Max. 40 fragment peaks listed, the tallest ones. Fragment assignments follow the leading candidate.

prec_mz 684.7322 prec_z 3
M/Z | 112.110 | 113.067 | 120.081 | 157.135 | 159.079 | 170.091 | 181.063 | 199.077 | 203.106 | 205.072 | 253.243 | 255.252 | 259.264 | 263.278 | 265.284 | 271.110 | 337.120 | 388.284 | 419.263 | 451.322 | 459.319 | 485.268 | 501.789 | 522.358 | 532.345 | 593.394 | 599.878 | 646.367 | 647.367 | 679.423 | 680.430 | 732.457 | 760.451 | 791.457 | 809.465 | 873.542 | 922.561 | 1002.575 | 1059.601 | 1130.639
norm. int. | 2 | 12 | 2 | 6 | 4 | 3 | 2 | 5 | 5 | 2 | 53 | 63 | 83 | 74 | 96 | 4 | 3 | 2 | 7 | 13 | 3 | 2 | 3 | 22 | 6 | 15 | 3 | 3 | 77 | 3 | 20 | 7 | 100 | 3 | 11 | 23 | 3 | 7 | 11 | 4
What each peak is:
| m/z | ion |
|---|---|
| 451.32 | y1 |
| 522.36 | y2 |
| 593.39 | y3 |
| 680.43 | y4 |
| 809.47 | y5 |
| 922.56 | y6 |
| 419.26 | b1 |
| 532.35 | b2 |
| 647.37 | b3 |
| 760.45 | b4 |
| 873.54 | b5 |
| 1002.58 | b6 |
| 1059.60 | b7 |
| 1130.64 | b8 |
| 791.46 | y5-H2O |
| 732.46 | a4 |
Top candidate: [TMTpro]-NLDLLEGAIESAAK[TMTpro]
Confidence: firm
Alternatives: none in contention
Modified residues: a TMTpro tag on the N-terminus and a TMTpro tag on K14; Calculated mass: 2051.1760 Da; Organism: Cricetulus griseus

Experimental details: Organism(s): Cricetulus griseus. Experimental condition: run type: fraction series; strain: CHO-K1 GS; material: cells; extract: tryptic peptides, high pH reversed-phase fraction; fraction: fraction 2. The protease here was trypsin. Mass spectrometer used: timsTOF Pro.